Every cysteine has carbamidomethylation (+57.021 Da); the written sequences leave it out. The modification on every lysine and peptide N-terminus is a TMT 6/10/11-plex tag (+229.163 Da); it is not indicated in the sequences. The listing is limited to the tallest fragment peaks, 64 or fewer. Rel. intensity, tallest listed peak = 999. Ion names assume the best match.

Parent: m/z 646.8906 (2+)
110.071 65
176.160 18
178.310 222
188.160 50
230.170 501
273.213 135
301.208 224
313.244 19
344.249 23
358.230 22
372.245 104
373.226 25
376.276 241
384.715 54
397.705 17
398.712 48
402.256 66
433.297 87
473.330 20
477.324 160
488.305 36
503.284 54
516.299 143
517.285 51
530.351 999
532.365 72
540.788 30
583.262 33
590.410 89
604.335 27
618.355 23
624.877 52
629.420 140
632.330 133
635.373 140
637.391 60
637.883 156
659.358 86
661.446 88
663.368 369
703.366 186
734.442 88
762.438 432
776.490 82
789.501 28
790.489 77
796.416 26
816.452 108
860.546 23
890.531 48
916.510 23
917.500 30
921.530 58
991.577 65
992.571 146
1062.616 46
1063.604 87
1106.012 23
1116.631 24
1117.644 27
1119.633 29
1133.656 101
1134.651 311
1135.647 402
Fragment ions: 376.276 is y1 +K | 477.324 is y2 +T | 590.410 is y3 +I | 661.446 is y4 +A | 790.489 is y5 +E | 921.530 is y6 +M | 992.571 is y7 +A | 301.208 is b1 +A | 372.245 is b2 +A | 503.284 is b3 +M | 632.330 is b4 +E | 703.366 is b5 +A | 816.452 is b6 +I | 917.500 is b7 +T | 273.213 is a1 | 344.249 is a2 | 604.335 is a4 | 637.883 is parent-H2O^2+ | 230.170 is tag ion
Top hit: AAMEAITK (fairly confident)
Modifications: only the fixed ones | Chemical formula: C51[13C]8H103N11[15N]2O16S | Precursor mass error: +7.0 ppm | Intensity explained: 35% | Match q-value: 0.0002 | Measured neutral mass: 1291.767 Da | Stretches of unproven order: none

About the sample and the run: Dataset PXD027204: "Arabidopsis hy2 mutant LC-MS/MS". The material is from Arabidopsis thaliana. The study asks how the phytochromobilin synthase gene HY2 takes part in the salt stress response of Arabidopsis. Seedlings of wild type (Col-4) and the hy2 mutant were treated with 200 mM NaCl or water (mock) for 5 h. Proteins were compared by TMT6-labelled quantitative proteomics with peptide pre-fractionation. Seedlings lysed in urea/SDS buffer, FASP digestion, TMT6 labelling, offline pre-fractionation on Ultimate 3000, nano-LC-MS/MS on Orbitrap Fusion Lumos with EASY-nLC; Proteome Discoverer 2.1 and Scaffold Q+. Conditions of this sample: strain: Col-4; material: seedlings; genotype: wild type; medium: half-strength Murashige and Skoog, 1% sucrose, agar; fraction: 5. Digested with trypsin. Instrument: Orbitrap Fusion Lumos, HCD.